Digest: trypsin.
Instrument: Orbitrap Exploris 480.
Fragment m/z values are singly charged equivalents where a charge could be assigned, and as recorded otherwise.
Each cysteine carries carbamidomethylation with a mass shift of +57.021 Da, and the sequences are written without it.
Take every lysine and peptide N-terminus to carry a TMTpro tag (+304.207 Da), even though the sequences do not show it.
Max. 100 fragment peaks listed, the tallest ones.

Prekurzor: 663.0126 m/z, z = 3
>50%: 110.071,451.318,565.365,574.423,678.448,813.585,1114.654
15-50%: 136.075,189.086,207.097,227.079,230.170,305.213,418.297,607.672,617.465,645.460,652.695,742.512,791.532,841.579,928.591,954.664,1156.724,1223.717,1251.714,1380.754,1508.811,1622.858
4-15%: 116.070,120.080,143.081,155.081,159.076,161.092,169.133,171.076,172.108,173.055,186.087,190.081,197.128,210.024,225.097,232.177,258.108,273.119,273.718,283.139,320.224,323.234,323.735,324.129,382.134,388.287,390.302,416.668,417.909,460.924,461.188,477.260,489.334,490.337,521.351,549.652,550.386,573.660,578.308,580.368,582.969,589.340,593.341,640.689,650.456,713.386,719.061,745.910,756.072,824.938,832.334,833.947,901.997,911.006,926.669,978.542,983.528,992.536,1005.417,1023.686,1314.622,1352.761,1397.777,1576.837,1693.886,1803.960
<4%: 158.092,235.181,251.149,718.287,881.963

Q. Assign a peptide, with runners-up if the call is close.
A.
1. IFILHADHEQNASTS: high, 99%

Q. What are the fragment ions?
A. imm(H) = 110.07, imm(F) = 120.08, y2-H2O = 189.09, y2 = 207.10, int(NAS) = 273.12, cleaved tag = 305.21, int(HAD) = 324.13, int(DHE) = 382.13, a1 = 390.30, b1 = 418.30, int(HADH) = 461.19, b2 = 565.37, a3 = 650.46, b3 = 678.45, b10-H2O++ = 745.91, b4 = 791.53, b13-H2O++ = 881.96, b5 = 928.59, b7 = 1114.65, a8 = 1223.72, b8 = 1251.71, a9 = 1352.76, b9 = 1380.75, b10 = 1508.81, b11 = 1622.86, b12 = 1693.89

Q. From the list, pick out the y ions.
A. y2.

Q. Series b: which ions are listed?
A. b1, b2, b3, b4, b5, b7, b8, b9, b10, b11 and b12.

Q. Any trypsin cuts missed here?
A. No, none.